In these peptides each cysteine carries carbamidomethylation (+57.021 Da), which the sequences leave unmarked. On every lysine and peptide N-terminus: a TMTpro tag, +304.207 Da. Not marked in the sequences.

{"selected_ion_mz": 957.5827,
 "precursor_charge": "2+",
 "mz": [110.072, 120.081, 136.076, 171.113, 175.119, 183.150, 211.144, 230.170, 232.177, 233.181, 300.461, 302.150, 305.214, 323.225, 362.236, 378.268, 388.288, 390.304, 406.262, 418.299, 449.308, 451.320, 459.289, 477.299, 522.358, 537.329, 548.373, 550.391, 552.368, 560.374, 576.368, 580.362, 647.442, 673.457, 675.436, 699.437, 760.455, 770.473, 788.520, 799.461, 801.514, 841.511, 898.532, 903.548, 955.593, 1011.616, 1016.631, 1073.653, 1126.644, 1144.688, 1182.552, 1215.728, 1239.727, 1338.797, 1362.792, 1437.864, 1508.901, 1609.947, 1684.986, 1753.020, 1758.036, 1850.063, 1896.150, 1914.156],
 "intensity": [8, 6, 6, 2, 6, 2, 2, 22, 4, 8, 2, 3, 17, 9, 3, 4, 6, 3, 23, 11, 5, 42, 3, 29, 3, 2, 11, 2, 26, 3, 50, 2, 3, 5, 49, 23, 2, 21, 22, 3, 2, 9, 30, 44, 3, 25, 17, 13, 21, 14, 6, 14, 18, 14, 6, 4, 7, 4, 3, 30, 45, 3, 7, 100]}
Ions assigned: y1 451.320, y2 552.368, y3 699.437, y4 770.473, y5 841.511, y6 898.532, y7 1011.616, y8 1126.644, y9 1239.727, y10 1338.797, y11 1437.864, y12 1508.901, b1 406.262, b2 477.299, b3 576.368, b4 675.436, b5 788.520, b6 903.548, b7 1016.631, b8 1073.653, b9 1144.688, b10 1215.728, b11 1362.792, b2-H2O 459.289, a1 378.268, a2 449.308, a3 548.373, a4 647.442, precursor 1914.156, internal-AV 171.113, Imm-F 120.081, cleaved tag 305.214
Top candidate: TAVVIDLGAAFTK
Estimated probability: 99%
Modifications: only the fixed ones
Monoisotopic mass: 1913.1483 Da
Precursor error: +1.3 ppm
Matched intensity: 75%
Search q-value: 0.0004
Protein: Actin-related protein 10 (ACTR10, A0A9F2N8Q0)
Organism: Python bivittatus
Observed mass: 1913.151 Da

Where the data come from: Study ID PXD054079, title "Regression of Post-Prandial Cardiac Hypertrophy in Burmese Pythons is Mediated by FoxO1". The sample was taken from Python bivittatus. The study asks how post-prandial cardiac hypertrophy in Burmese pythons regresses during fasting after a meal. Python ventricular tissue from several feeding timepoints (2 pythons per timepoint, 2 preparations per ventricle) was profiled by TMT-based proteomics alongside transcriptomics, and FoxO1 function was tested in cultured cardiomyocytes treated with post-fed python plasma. Conditions of this sample: material: heart ventricle tissue; mixed: pooled feeding timepoints (TMT multiplex). The peptides come from proteins digested with trypsin. Analysis was carried out on Q Exactive HF-X. Multiply charged fragments may be listed at their singly charged m/z, since the data were charge-deconvoluted.